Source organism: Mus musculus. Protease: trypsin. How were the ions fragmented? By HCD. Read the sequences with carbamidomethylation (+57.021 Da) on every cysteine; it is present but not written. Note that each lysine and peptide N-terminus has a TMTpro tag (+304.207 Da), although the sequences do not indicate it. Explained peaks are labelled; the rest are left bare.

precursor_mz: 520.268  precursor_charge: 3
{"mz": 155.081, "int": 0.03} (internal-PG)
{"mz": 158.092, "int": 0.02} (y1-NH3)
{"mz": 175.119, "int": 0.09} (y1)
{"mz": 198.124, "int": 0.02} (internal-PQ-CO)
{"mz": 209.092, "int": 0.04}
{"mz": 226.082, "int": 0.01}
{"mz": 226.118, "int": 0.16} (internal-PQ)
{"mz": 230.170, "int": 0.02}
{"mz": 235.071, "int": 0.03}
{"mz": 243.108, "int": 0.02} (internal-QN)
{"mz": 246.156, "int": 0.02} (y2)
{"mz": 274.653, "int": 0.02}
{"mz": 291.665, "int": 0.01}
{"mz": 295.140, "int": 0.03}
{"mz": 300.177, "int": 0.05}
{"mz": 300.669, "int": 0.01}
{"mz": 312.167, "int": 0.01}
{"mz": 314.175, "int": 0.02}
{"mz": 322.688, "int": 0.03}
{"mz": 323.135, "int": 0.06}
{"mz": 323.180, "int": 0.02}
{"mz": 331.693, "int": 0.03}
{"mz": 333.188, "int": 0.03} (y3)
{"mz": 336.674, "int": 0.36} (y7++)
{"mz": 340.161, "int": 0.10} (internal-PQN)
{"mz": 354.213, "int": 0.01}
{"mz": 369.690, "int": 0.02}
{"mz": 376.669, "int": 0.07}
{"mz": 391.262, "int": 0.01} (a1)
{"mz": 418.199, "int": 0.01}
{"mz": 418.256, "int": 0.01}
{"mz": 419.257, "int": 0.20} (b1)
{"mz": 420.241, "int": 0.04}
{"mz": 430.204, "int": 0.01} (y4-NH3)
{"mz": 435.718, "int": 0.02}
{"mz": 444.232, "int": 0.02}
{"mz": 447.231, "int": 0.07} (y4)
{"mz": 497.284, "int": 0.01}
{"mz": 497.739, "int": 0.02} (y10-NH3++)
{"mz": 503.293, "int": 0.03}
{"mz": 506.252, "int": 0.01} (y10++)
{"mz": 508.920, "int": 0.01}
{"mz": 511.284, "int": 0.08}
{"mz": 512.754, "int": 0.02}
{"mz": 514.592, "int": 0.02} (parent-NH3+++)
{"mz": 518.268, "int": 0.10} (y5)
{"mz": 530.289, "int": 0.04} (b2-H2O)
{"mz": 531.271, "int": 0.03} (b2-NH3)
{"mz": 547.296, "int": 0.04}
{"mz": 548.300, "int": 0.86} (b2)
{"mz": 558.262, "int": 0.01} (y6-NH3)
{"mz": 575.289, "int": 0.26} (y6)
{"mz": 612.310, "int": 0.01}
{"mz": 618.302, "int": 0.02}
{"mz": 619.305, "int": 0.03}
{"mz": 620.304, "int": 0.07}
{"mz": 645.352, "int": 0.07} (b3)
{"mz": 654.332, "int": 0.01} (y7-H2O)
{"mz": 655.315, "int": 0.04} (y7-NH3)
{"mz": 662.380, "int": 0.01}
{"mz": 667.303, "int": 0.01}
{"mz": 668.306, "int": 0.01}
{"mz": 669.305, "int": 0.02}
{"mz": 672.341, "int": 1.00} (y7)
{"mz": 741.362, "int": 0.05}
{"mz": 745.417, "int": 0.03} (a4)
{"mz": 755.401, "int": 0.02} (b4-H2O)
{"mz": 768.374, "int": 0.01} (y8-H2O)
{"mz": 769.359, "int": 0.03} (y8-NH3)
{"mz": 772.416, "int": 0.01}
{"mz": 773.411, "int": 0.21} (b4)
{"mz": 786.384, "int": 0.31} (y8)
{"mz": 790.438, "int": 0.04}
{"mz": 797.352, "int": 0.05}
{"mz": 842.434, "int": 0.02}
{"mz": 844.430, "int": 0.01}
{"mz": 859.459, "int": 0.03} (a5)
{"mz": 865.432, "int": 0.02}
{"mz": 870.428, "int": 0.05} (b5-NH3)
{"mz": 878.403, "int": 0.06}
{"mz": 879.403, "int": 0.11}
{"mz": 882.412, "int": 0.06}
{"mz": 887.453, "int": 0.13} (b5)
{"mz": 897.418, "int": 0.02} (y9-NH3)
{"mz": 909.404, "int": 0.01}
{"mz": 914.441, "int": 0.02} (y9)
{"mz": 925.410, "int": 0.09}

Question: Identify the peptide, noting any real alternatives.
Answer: NEPQNPGANSAR
Match confidence: confident, 99%

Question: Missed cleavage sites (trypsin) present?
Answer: Zero missed sites.

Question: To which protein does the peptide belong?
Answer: Ras-related protein Rab-5A (Rab5a, Q9CQD1), residues 184 to 195.